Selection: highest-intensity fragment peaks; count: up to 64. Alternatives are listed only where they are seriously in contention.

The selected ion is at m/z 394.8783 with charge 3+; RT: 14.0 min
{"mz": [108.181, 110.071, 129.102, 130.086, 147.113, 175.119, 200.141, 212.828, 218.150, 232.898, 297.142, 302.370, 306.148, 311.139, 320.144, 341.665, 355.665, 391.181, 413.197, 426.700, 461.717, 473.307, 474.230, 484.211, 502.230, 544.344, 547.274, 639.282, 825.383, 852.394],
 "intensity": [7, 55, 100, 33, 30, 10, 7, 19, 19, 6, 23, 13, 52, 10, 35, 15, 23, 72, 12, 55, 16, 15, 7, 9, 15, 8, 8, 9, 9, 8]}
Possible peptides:
1. ERESHAAALAK 99%
Modifications: none; Calculated monoisotopic mass: 1181.6153 Da; Share of listed intensity explained: 73%; Bonds covered: 7 of 10; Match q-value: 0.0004; Neutral mass: 1181.613 Da
Peak labels:
- imm(H), 110.071
- y1-H2O, 129.102
- y1-NH3, 130.086
- y1, 147.113
- y2-H2O, 200.141
- y2, 218.150
- b5-H2O++, 311.139
- b5++, 320.144
- b6++, 355.665
- b7++, 391.181
- b8++, 426.700
- y5, 473.307
- b9-H2O++, 474.230
- b4-H2O, 484.211
- b4, 502.230
- y6, 544.344
- b5, 639.282
- b8, 852.394

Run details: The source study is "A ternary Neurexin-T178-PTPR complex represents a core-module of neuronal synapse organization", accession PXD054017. Species listed for the study: Mus musculus and Rattus norvegicus. Digestion: trypsin. Precursor fragmentation: HCD.